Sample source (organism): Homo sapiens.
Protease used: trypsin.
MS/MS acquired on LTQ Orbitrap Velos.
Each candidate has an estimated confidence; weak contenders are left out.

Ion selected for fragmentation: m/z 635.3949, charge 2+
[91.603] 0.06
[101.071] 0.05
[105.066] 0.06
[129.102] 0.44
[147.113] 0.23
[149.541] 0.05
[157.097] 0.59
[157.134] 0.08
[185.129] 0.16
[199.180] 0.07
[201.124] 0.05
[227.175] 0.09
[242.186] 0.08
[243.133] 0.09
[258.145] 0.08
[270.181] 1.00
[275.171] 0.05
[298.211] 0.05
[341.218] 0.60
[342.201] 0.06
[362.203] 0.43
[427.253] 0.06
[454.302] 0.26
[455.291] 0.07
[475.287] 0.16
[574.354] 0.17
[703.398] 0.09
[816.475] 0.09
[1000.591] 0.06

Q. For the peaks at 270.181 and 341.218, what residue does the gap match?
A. It works out to 71.037, which fits alanine (A) (residue mass 71.037).

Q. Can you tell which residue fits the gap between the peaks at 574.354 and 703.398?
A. A gap of 129.044 fits glutamate (E), residue mass 129.043.

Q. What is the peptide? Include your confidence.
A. (+43.01)-LIALLEVLSQK
Estimated probability: 0.90
Other contenders: n/a

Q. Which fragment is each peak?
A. [(147.11, "y1+"), (275.17, "y2+"), (362.20, "y3+"), (475.29, "y4+"), (574.35, "y5+"), (703.40, "y6+"), (816.48, "y7+"), (157.10, "b1+"), (270.18, "b2+"), (341.22, "b3+"), (454.30, "b4+"), (258.15, "y2-NH3+"), (129.10, "a1+"), (242.19, "a2+"), (157.13, "int(IA-CO)"), (185.13, "int(IA)"), (199.18, "int(LL-CO)"), (201.12, "int(LS)"), (227.18, "int(LL)"), (243.13, "int(LE)"), (298.21, "int(IAL)"), (342.20, "int(LEV)"), (427.25, "int(ALLE)"), (101.07, "imm(Q)")]

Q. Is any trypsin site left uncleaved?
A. Count: 0.

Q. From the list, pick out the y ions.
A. y1, y2, y3, y4, y5, y6 and y7.

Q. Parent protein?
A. Filamin-A (FLNA, P21333), residues 77 to 87; it is shared, with other genes numbering 2.

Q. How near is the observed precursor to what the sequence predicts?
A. The calculated m/z equals 635.3925; accordingly, the error equals +3.8 ppm.